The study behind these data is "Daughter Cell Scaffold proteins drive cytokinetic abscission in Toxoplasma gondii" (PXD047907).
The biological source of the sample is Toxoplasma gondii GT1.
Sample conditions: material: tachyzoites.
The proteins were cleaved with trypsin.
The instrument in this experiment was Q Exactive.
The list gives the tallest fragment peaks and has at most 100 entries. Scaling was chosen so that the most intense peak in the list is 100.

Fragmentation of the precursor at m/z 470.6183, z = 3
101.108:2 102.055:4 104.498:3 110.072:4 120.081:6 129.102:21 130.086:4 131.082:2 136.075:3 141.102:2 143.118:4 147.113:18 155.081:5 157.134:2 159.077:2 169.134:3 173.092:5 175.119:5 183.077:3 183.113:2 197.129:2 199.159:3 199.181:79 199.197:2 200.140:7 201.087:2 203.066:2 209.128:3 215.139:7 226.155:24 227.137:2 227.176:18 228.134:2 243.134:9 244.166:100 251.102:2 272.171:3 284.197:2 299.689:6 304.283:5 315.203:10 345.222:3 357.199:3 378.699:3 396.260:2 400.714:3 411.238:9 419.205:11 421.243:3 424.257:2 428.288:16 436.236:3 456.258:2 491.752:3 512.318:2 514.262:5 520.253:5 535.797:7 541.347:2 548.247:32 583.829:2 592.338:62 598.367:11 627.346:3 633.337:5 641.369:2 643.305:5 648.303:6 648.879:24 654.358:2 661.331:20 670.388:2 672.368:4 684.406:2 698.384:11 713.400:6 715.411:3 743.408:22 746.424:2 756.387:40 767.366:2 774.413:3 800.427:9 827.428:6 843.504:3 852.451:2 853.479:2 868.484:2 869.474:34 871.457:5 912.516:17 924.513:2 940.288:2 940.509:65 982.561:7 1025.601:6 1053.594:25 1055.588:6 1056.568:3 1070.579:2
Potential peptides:
1. IILELREDIAPK | 99%
Elemental formula: C64H112N16O19; Calculated monoisotopic mass: 1408.8290 Da; Matched intensity: 44%; From protein: Peptidyl-prolyl cis-trans isomerase (TGGT1_221210, A0A125YG57); Protein's organism: Toxoplasma gondii; Order not fixed by the main ion series: E4-D8
Peak labels:
244.17 y2
199.18 a2
592.34 y10++
648.88 y11++
226.16 y2-H2O
129.10 y1-H2O
147.11 y1
227.18 b2
428.29 y4
315.20 y3
535.80 y9++
982.56 b8
514.26 int(LRED)
102.06 imm(E)
130.09 y1-NH3
101.11 imm(K)
583.83 y10-NH3++
512.32 int(LELR)
227.14 y2-NH3
1070.58 y9
924.51 y8-NH3